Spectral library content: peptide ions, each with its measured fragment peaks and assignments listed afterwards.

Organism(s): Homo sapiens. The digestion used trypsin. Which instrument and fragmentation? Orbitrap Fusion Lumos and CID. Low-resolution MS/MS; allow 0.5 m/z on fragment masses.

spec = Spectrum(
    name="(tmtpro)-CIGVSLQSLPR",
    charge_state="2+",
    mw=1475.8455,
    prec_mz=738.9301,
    MZ=[255.14, 408.23, 430.36, 472.21, 493.36, 521.30, 537.90, 578.31, 600.39, 677.38, 713.33, 721.15, 721.96, 723.73, 730.08, 746.41, 764.43, 800.48, 877.54, 899.47, 956.50, 957.57, 1005.52, 1069.59, 1070.58, 1074.58, 1092.58, 1172.59, 1187.64, 1205.66, 1244.68, 1247.66, 1315.70, 1316.72, 1317.72, 1318.71, 1319.72, 1321.72, 1322.75, 1346.68],
    intensity=[62, 214, 56, 57, 55, 154, 50, 79, 57, 155, 51, 48, 71, 75, 343, 53, 92, 184, 65, 75, 368, 48, 116, 296, 66, 70, 81, 70, 146, 120, 88, 135, 324, 711, 419, 391, 71, 999, 198, 45],
    label=["y2-NH3", "b1", "", "y4", "a2", "b2", "", "b3", "y5", "b4", "y6", "", "", "", "p-H2O^2+", "b5-H2O", "b5", "y7", "b6", "y8", "y9", "y9 isotope", "b7", "y10", "y10 isotope", "b8-H2O", "b8", "", "b9-H2O", "b9", "", "", "", "", "", "", "", "", "", ""]
)
Probability: 99%

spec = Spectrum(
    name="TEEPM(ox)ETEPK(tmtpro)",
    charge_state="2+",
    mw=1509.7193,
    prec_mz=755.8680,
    MZ=[246.16, 374.15, 451.39, 548.41, 549.37, 567.36, 576.34, 577.30, 586.33, 604.34, 640.97, 677.41, 678.47, 697.34, 715.48, 723.87, 733.40, 738.25, 746.92, 778.43, 816.08, 834.31, 907.54, 923.48, 945.39, 963.33, 964.31, 1018.56, 1036.42, 1151.70, 1247.61, 1265.57, 1266.67, 1281.75, 1336.74, 1350.67, 1351.55, 1354.60, 1355.63, 1356.67],
    intensity=[263, 42, 47, 828, 60, 82, 999, 46, 48, 55, 146, 148, 68, 50, 34, 75, 165, 114, 232, 136, 44, 136, 41, 40, 128, 400, 44, 41, 50, 44, 36, 647, 106, 51, 50, 197, 90, 130, 51, 184],
    label=["", "", "y1", "y2", "y2 isotope", "y7-H2O^2+", "y7^2+", "", "b5-H2O", "b5", "y8^2+", "y3", "y3 isotope", "", "", "", "b6", "", "p-H2O^2+", "y4", "", "b7", "y5", "", "b8-H2O", "b8", "b8 isotope", "", "y6-H2O", "y7", "", "", "", "", "", "", "", "", "", ""]
)
Probability: 95%

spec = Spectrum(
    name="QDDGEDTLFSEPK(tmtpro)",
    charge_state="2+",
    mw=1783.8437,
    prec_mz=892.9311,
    MZ=[451.30, 548.37, 549.36, 659.37, 677.41, 678.37, 726.12, 727.15, 744.18, 745.22, 764.39, 765.42, 839.28, 840.23, 857.40, 858.27, 861.90, 864.38, 866.68, 874.45, 875.48, 876.48, 884.47, 911.47, 912.51, 1004.34, 1005.32, 1021.40, 1022.35, 1024.52, 1025.53, 1091.39, 1109.42, 1126.59, 1203.41, 1219.41, 1220.44, 1237.40, 1238.48, 1240.54],
    intensity=[87, 999, 381, 95, 120, 53, 77, 65, 102, 58, 366, 271, 132, 159, 196, 130, 310, 59, 54, 81, 334, 66, 431, 295, 306, 115, 149, 90, 98, 52, 71, 56, 53, 61, 51, 75, 175, 89, 251, 53],
    label=["y1", "y2", "y2 isotope", "y3-H2O", "y3", "y3 isotope", "", "", "b7-NH3", "b7-NH3 isotope", "y4", "", "", "", "", "", "", "", "", "b8", "", "", "", "y5", "", "b9-NH3", "", "b9", "", "y6", "", "b10-NH3", "", "", "", "b11-H2O", "b11-NH3", "b11", "", "y8"]
)
Probability: 99%